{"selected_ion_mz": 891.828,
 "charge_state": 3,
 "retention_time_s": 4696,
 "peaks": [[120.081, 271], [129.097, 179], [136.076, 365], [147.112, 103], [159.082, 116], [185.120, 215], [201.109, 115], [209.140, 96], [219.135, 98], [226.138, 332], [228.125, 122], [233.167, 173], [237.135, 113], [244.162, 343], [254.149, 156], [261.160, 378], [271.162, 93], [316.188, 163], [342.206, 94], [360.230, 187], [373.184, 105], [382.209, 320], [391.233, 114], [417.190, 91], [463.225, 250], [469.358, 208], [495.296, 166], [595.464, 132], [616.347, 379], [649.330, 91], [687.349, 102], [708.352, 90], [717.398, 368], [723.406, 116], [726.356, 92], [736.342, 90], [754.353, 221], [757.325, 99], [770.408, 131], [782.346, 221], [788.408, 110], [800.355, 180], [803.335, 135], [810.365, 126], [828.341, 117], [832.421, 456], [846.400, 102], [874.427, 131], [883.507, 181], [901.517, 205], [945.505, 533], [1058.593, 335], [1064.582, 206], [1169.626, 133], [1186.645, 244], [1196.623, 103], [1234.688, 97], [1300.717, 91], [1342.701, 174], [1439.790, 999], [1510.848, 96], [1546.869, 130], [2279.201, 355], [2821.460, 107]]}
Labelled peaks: 147.112 (y1+), 244.162 (y2+), 391.233 (y3+), 616.347 (y5+), 717.398 (y6+), 832.421 (y7+), 945.505 (y8+), 1058.593 (y9+), 1186.645 (y10+), 1439.790 (y13+), 1510.848 (y14+), 261.160 (b2+), 360.230 (b3+), 901.517 (b10+), 1064.582 (b11+), 1234.688 (b13+), 1169.626 (y10-NH3+), 883.507 (b10-H2O+), 233.167 (a2+), 254.149 (int(PGV)), 382.209 (int(PGVQ)), 495.296 (int(PGVQL)), 120.081 (immonium F), 136.076 (immonium Y)
Sequence: FLVVGGAGSLYVAPGVQLIDTPQFPK, probability 99%
Theoretical neutral mass: 2672.4578 Da | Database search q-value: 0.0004 | Precursor neutral mass: 2672.462 Da

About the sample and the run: Peptides were generated by digestion with trypsin.